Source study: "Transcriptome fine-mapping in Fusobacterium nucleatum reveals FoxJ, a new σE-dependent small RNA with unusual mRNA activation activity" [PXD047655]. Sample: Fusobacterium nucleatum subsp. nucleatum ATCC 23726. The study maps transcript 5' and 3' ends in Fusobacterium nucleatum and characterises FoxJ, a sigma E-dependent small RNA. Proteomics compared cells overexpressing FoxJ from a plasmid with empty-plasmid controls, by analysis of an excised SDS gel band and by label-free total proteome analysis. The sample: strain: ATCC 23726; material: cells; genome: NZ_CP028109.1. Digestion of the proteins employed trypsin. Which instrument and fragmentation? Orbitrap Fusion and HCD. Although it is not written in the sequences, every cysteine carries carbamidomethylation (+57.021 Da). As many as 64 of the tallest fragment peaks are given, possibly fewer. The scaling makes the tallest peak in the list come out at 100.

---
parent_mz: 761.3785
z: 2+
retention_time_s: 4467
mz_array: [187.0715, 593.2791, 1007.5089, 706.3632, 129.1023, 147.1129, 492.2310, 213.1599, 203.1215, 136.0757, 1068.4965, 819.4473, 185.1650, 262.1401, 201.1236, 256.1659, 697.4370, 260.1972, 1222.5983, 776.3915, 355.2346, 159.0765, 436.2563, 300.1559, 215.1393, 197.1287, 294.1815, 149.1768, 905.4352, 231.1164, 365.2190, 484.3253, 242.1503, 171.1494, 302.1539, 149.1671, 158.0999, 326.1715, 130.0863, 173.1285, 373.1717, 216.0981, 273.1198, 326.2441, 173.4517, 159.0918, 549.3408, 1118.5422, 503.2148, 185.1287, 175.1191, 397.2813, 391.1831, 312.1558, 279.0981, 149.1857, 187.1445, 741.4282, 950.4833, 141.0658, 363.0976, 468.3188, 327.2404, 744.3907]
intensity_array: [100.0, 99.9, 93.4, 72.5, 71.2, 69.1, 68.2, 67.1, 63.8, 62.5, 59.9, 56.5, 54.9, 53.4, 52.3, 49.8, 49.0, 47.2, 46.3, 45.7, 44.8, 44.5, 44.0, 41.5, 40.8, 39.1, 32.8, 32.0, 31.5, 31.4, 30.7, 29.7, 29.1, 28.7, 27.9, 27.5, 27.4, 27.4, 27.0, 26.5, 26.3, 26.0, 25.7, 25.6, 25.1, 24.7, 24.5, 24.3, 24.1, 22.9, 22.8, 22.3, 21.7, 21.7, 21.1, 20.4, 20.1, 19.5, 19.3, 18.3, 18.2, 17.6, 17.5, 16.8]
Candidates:
1. GEISQGMLLTTEDK | high
PTMs: none | Elemental formula: C63H108N16O25S | Calculated mass: 1520.7392 Da | Mass error: +2.1 ppm | Intensity explained: 40% | Backbone bonds with an ion: 11 of 13 | Protein match: Methionine--tRNA ligase (metG, Q8RE57) | Residues: 604-617 | Taxon: Fusobacterium nucleatum | Neutral mass: 1520.742 Da
Ion assignments:
129.1023	y1-H2O
130.0863	y1-NH3
147.1129	y1
159.0765	a2
187.0715	b2
262.1401	y2
273.1198	int(SQG)
300.1559	b3
302.1539	int(GML)
373.1717	y3-H2O
391.1831	y3
492.2310	y4
593.2791	y5
706.3632	y6
819.4473	y7
950.4833	y8
1007.5089	y9
1118.5422	y10-NH3
1222.5983	y11